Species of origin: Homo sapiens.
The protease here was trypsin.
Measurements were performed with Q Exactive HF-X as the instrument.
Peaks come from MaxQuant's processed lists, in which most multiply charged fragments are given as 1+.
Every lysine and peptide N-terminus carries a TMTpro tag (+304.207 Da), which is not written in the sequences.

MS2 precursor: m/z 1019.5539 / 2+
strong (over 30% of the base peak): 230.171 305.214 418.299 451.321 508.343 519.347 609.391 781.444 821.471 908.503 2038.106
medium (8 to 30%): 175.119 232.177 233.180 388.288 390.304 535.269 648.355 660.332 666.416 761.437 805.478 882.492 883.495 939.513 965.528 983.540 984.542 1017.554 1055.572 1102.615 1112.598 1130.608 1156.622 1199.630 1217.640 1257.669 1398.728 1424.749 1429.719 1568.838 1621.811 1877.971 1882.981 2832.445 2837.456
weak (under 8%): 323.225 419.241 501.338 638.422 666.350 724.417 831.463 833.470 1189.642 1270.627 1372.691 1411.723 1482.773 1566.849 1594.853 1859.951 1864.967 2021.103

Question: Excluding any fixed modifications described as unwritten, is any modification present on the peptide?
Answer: The answer is yes: deamidation on N10.

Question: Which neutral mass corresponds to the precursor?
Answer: In daltons, 2037.093, from (m/z − 1.00728) × 2.

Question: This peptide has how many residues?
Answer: It contains 13 residues.

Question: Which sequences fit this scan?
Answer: LTFDTTFSPN(deam)TGK
Estimated confidence: 99%

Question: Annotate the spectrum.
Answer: y1 = 451.32, y2 = 508.34, y3 = 609.39, y4 = 724.42, y5 = 821.47, y6 = 908.50, y7 = 1055.57, y8 = 1156.62, y9 = 1257.67, y10 = 1372.69, b1 = 418.30, b2 = 519.35, b3 = 666.42, b4 = 781.44, b5 = 882.49, b6 = 983.54, b7 = 1130.61, b8 = 1217.64, b10 = 1429.72, b2-H2O = 501.34, b6-H2O = 965.53, b7-H2O = 1112.60, b8-H2O = 1199.63, b10-H2O = 1411.72, a1 = 390.30, a3 = 638.42, a7 = 1102.62, a8 = 1189.64, prec = 2038.11, intact tag = 305.21, b6 M+1 = 984.54

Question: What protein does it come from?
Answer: Non-selective voltage-gated ion channel VDAC2 (VDAC2, P45880), residues 108 to 120.